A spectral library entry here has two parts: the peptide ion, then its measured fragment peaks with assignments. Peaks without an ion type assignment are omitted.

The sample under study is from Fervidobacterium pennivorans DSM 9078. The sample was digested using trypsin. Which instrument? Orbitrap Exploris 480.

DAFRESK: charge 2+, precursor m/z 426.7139
120.081:41 [Imm-F], 129.102:90 [y1-H2O], 130.087:37 [y1-NH3], 147.113:66 [y1], 159.076:100 [a2]
187.072:23 [b2], 216.134:11 [y2-H2O], 234.145:51 [y2], 333.680:10 [y5++], 369.202:50 [y6++]
417.711:9 [precursor-H2O++], 490.240:14 [b4], 504.256:9 [AFRE internal], 591.287:30 [a5], 619.282:33 [b5]
648.343:20 [y5-H2O], 649.331:22 [y5-NH3], 666.356:63 [y5]
Chance of being right: 0.95

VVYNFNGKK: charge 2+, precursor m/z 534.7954
120.081:9 [Imm-F], 129.102:46 [y1-H2O], 130.086:8 [y1-NH3], 136.075:40 [Imm-Y], 147.112:10 [y1]
171.149:100 [a2], 186.123:6 [GK internal], 199.144:22 [b2], 275.209:4 [y2], 278.114:6 [YN internal]
332.230:4 [y3], 435.726:7 [y7++], 446.270:9 [y4], 485.263:3 [y8++], 593.340:13 [y5]
690.359:6 [y6-NH3], 707.384:22 [y6], 853.428:11 [y7-NH3], 870.447:74 [y7], 969.513:11 [y8]
Chance of being right: 0.99

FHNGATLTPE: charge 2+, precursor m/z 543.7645
120.081:10 [Imm-F], 148.060:3 [y1], 199.107:3 [TP internal], 227.103:2 [y2-H2O], 243.109:3 [NGA internal]
245.113:100 [y2], 252.110:3 [HN internal], 257.140:3 [a2], 285.134:17 [b2], 346.162:3 [y3]
399.177:5 [b3], 441.231:2 [y4-H2O], 456.196:3 [b4], 499.242:2 [a5], 527.228:5 [b5]
610.271:7 [b6-H2O], 723.356:6 [b7-H2O], 741.368:4 [b7], 824.409:7 [b8-H2O], 842.411:4 [b8]
Chance of being right: 0.99

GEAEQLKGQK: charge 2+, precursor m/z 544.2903
129.102:50 [y1-H2O], 130.086:16 [y1-NH3], 147.113:33 [y1], 159.076:55 [a2], 173.092:13 [EA-CO internal]
183.077:4 [EA-H2O internal], 186.087:4 [GQ internal], 187.071:100 [b2], 201.087:24 [EA internal], 240.098:8 [b3-H2O]
242.149:3 [QL internal], 242.186:6 [LK internal], 258.109:32 [b3], 258.144:5 [y2-NH3], 275.171:3 [y2]
329.145:17 [AEQ internal], 332.193:36 [y3], 342.709:6 [y6-NH3++], 351.217:4 [y6++], 369.137:3 [b4-H2O]
371.193:4 [EQL internal], 387.152:8 [b4], 406.734:12 [y7-H2O++], 415.740:6 [y7++], 427.266:3 [QLKG internal]
442.743:4 [y8-NH3++], 443.259:5 [y4-NH3], 451.258:34 [y8++], 460.288:26 [y4], 506.774:7 [y9-H2O++]
515.208:4 [b5], 515.778:5 [y9++], 535.780:4 [precursor-NH3++], 573.372:27 [y5], 684.406:22 [y6-NH3]
701.430:25 [y6], 812.460:8 [y7-H2O], 813.439:8 [y7-NH3], 830.470:32 [y7], 884.484:7 [y8-NH3]
901.510:44 [y8], 941.467:5 [b9]
Chance of being right: 0.99